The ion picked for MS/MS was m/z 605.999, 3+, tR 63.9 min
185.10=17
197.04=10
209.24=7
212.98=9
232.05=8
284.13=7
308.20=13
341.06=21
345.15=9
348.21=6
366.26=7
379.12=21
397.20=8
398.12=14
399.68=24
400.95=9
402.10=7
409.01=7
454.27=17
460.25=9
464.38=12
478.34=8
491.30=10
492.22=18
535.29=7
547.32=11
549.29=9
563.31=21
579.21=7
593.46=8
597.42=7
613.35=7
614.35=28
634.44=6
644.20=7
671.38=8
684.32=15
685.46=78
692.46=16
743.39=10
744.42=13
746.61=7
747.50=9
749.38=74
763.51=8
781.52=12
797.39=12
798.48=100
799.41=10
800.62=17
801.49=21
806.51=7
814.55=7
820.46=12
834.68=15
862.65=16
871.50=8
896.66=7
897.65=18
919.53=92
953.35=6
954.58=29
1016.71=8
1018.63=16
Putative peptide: VAHALAEGLGVIAC[+57.0215]IGEK[+8.0142], 0.99
Cleavages seen: 14 of 17
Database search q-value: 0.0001
Source protein: Triosephosphate isomerase (TPI1, P60174)
Observed mass: 1814.975 Da
Stretches of unproven order: V1-H3, E17-K18
Identified fragments:
- 798.48: y7
- 919.53: b10
- 685.46: y6
- 749.38: b8
- 954.58: y9
- 614.35: y5
- 341.06: y3
- 563.31: b6
- 379.12: b4
- 492.22: b5
- 897.65: y8
- 454.27: y4
- 692.46: b7
- 862.65: b9
- 1018.63: b11
- 308.20: b3
- 781.52: y7-NH3
- 464.38: a5
- 799.41: y7 13C
- 460.25: b10^2
- 814.55: y16-H2O^2
- 284.13: y2

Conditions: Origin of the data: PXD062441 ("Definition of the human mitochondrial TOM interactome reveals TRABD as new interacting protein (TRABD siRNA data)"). This one is from Homo sapiens. Sample conditions: strain: HEK293 Flp-In T-REx; material: whole cell lysate; medium: SILAC DMEM high glucose with 10% dialyzed FBS; time: 72 h after siRNA transfection; silac mix: TRABD siRNA versus non-targeting siRNA. Protein digestion was performed with trypsin. Fragmentation: HCD; instrument: Orbitrap Ascend. Expect fragment mass errors of up to 0.5 m/z.